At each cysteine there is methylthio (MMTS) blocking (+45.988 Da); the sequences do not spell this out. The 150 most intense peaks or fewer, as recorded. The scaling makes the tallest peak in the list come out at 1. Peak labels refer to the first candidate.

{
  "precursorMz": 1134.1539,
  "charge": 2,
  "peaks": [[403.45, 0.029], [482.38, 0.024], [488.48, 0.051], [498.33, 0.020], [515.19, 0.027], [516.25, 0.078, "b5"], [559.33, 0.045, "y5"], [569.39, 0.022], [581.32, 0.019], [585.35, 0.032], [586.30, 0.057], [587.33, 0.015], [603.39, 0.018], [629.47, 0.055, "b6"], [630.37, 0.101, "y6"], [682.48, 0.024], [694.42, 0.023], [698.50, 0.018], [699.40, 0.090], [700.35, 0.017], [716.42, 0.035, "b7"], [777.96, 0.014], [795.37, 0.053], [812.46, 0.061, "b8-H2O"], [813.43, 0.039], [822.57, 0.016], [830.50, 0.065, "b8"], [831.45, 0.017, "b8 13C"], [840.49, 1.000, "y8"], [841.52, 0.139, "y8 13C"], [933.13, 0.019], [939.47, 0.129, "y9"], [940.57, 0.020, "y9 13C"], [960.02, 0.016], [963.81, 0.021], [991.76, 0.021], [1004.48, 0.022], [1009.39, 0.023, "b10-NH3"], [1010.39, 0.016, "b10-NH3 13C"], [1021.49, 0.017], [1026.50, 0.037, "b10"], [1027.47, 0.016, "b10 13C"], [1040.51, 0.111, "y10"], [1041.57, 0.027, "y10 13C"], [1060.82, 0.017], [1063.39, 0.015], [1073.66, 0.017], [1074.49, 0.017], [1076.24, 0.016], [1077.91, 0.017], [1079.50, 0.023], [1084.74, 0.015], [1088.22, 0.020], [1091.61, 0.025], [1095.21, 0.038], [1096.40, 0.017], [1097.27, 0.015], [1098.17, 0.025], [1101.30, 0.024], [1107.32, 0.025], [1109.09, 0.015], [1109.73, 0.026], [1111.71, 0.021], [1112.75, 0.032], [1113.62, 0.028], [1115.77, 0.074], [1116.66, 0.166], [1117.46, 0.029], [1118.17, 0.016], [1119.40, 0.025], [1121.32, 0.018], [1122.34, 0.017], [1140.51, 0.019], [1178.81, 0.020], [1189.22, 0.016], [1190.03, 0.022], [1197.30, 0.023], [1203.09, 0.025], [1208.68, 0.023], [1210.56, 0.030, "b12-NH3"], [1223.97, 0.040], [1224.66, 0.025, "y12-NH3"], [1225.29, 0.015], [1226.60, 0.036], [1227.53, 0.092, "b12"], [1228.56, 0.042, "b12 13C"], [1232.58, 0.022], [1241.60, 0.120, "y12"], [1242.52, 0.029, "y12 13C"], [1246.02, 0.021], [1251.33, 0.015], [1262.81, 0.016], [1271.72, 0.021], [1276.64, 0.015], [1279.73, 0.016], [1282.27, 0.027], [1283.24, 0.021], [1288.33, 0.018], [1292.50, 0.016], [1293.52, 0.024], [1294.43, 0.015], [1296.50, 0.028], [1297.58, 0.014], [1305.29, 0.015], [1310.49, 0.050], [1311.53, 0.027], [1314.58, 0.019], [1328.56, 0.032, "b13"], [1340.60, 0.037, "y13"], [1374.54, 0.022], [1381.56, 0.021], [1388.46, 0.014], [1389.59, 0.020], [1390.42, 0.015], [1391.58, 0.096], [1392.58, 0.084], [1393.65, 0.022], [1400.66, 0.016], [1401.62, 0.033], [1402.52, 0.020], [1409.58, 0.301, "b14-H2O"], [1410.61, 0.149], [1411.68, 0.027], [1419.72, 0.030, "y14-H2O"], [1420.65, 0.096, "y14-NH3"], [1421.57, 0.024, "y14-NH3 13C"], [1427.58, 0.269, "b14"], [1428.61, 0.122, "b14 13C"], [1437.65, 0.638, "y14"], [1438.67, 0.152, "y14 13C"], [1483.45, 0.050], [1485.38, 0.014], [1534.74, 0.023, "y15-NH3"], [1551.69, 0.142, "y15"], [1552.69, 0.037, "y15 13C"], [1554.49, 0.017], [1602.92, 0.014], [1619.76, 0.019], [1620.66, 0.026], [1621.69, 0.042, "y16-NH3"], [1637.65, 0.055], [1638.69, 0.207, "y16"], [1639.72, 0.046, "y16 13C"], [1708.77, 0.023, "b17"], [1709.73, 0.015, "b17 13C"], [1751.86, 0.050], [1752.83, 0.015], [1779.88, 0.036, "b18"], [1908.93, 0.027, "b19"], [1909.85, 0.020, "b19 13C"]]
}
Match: AFIAIISNPVNSTVPIAAEVLK
Match confidence: 0.99
Competing matches: none close
Molecular formula: C105H175N25O30 | Theoretical neutral mass: 2266.2937 Da | Precursor error: -0.2 ppm | Bond coverage: 13 of 21 | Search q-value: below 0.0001 | Source protein: Malate dehydrogenase (BEMITA_LOCUS7551, A0A7S5HG64) | Precursor neutral mass: 2266.293 Da

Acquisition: In terms of species, the sample is from Bemisia tabaci. Sample details: material: whole adult insects; medium: cotton seedlings. For digestion, trypsin was used. The instrument was LTQ Orbitrap Velos. The fragment scans are low resolution (about ±0.5 m/z).